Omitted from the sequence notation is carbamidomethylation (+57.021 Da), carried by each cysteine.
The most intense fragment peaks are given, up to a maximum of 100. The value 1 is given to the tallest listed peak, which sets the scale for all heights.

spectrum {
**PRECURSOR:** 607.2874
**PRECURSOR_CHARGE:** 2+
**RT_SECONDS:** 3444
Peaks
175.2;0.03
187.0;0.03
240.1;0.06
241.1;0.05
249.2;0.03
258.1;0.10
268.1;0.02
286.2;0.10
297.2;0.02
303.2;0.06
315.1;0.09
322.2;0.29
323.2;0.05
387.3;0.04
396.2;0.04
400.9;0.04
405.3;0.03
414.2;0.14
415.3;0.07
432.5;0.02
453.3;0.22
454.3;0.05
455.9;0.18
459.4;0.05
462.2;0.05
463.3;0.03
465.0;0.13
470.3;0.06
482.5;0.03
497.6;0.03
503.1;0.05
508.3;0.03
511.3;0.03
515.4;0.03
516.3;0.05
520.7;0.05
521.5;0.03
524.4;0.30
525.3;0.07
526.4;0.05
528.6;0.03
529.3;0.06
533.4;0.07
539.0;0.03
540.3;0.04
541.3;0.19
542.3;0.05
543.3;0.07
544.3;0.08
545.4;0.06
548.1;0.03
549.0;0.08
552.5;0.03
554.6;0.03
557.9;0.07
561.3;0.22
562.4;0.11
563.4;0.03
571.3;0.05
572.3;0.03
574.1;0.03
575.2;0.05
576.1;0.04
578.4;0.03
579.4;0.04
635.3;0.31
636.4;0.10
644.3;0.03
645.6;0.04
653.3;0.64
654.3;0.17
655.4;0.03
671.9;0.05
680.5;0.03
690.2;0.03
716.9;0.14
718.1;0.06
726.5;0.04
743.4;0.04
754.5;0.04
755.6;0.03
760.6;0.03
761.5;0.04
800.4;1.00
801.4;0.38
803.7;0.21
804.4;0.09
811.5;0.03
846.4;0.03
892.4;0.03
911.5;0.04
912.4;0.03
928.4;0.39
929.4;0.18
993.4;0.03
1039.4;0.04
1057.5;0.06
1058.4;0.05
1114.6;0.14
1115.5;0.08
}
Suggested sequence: VGEQFT[+27.9949]AMFR
Estimated probability: 90%
Also possible: none
Modified residues: formylation on T6 | Formula: C54H80N14O16S | Mass error: +0.4 ppm | Matched intensity: 63% | Backbone bonds with an ion: 9 of 9 | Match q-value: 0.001
What each peak is: 175.2 -> y1+, 258.1 -> a3+, 268.1 -> b3-H2O+, 286.2 -> b3+, 322.2 -> y2+, 396.2 -> b4-H2O+, 414.2 -> b4+, 453.3 -> y3+, 454.3 -> y3+ M+1, 455.9 -> y7-H2O++, 465.0 -> y7++, 524.4 -> y4+, 525.3 -> y4+ M+1, 543.3 -> b5-H2O+, 544.3 -> b5-NH3+, 561.3 -> b5+, 562.4 -> b5+ M+1, 635.3 -> y5-H2O+, 636.4 -> y5-H2O+ M+1, 653.3 -> y5+, 654.3 -> y5+ M+1, 743.4 -> b7-H2O+, 761.5 -> b7+, 800.4 -> y6+, 801.4 -> y6+ M+1, 892.4 -> b8+, 928.4 -> y7+, 929.4 -> y7+ M+1, 1057.5 -> y8+, 1114.6 -> y9+, 1115.5 -> y9+ M+1

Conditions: The sample comes from Trypanosoma cruzi Dm28c. Sample details: strain: Dm28c; genotype: wild type. Cleaved with trypsin. Data were collected on LTQ Orbitrap XL ETD. The fragment scans are low resolution (about ±0.5 m/z).